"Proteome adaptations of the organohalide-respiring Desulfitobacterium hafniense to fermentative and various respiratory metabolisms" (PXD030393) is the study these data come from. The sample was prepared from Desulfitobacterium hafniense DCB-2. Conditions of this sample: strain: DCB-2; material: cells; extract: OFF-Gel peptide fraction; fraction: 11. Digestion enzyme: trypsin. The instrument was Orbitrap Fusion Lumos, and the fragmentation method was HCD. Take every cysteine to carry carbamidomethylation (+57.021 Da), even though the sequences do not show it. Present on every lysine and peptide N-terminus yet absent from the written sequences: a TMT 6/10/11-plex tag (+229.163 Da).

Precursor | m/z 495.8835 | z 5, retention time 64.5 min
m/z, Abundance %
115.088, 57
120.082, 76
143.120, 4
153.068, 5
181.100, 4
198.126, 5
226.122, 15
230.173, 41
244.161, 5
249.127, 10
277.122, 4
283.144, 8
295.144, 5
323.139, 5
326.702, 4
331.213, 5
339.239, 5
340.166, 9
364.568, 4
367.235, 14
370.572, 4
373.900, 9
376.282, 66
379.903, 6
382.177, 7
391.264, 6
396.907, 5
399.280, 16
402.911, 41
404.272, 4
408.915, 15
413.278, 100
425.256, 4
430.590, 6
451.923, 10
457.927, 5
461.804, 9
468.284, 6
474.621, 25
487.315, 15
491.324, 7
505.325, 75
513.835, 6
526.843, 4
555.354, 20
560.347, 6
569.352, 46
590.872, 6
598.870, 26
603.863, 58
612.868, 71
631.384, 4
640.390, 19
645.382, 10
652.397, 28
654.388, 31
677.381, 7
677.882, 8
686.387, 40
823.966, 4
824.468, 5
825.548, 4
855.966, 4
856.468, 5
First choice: HTKPSQSM(ox)PQGGIFEK
Assignment confidence: 0.99
Modified residues: oxidation on M8 | Formula: C101[13C]12H182N25[15N]3O31S | Mass error: +10.1 ppm | Measured neutral mass: 2474.381 Da | Order taken from the database: S5-Q6, P9-G12
Fragment ions: 413.28 (b3++); 120.08 (immonium F); 505.33 (y2); 612.87 (b7++); 376.28 (y1); 603.86 (b7-H2O++); 569.35 (b6++); 230.17 (whole tag); 686.39 (b8++); 652.40 (y3); 487.32 (y2-H2O); 226.12 (int PQ); 408.92 (b7+++); 367.24 (b1); 249.13 (int FE-CO); 340.17 (int PQGG); 461.80 (b4++); 283.14 (int PQG); 677.88 (b8-H2O++ iso1); 677.38 (b8-H2O++); 468.28 (b2); 379.90 (b6+++); 560.35 (b6-H2O++); 457.93 (b8+++); 198.13 (int PQ-CO); 244.16 (y2-H2O++); 339.24 (a1); 856.47 (b12++ iso1); 277.12 (int FE); 404.27 (b3-H2O++); 326.70 (y3++); 825.55 (b3); 855.97 (b12++)